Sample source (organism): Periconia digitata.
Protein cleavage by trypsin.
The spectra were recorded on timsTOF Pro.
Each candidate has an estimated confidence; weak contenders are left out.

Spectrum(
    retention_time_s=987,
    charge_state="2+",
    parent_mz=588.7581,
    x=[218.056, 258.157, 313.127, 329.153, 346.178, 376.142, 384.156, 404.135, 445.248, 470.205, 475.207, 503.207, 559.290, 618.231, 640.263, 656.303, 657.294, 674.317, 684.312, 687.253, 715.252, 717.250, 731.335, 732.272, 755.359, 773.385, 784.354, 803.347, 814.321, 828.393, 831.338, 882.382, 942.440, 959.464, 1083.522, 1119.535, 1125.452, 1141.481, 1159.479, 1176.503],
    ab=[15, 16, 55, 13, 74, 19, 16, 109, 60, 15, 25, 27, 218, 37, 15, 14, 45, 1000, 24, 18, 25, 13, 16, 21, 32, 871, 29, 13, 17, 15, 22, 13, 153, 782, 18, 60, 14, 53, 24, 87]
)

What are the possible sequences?
1. GC[+57.0215]WVDNVNGR (very strong, 99%)

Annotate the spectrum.
346.178 y3; 445.248 y4; 559.290 y5; 674.317 y6; 773.385 y7; 959.464 y8; 218.056 b2; 404.135 b3; 503.207 b4; 618.231 b5; 732.272 b6; 831.338 b7; 329.153 y3-NH3; 656.303 y6-H2O; 657.294 y6-NH3; 942.440 y8-NH3; 715.252 b6-NH3; 376.142 a3; 475.207 a4; 803.347 a7

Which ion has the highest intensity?
m/z 674.317 corresponds to y6, i.e. the last 6 residues (DNVNGR), charge 1+.

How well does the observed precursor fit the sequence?
The calculated m/z comes out at 588.7644, for an error of -10.7 ppm.